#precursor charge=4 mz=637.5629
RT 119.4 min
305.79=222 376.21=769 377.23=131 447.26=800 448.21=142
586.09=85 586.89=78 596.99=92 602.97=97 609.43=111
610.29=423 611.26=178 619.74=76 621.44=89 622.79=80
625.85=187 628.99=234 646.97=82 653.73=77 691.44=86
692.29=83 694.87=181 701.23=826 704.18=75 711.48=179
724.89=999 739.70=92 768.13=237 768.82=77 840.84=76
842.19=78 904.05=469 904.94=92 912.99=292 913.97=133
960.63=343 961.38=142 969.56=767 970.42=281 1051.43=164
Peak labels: 305.79 is y(3)++, 376.21 is y(1)+, 377.23 is y(1)+ iso1, 447.26 is y(2)+, 448.21 is y(2)+ iso1, 586.09 is b(11)++, 596.99 is y(9)++, 610.29 is y(3)+, 611.26 is y(3)+ iso1, 739.70 is y(12)++, 840.84 is b(16)++, 904.05 is b(18)-H2O++, 912.99 is b(18)++, 960.63 is b(19)-H2O++, 969.56 is b(19)++, 1051.43 is b(10)-H2O+ or b(20)++
Peptide: DDGMEEVVGHTQGPLDGSLYAK(tmt) [90%]
Modifications: a TMT 6/10/11-plex tag on K22; Theoretical neutral mass: 2546.2162 Da; Mass error: +2.5 ppm; Explained intensity: 52%; Bond coverage: 8 of 21; Source protein: Tensin-1 (TNS1, Q9HBL0); Position in protein: 472-493; Species: Homo sapiens; Measured neutral mass: 2546.222 Da; Order taken from the database: D1-H10, Q12-G13, P14-D16, G17-S18

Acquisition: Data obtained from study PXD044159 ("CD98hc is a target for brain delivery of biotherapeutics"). The sample under study is from Homo sapiens. Digestion enzyme: trypsin. Which instrument and fragmentation? Orbitrap Fusion and CID. Fragment tolerance: 0.5 m/z.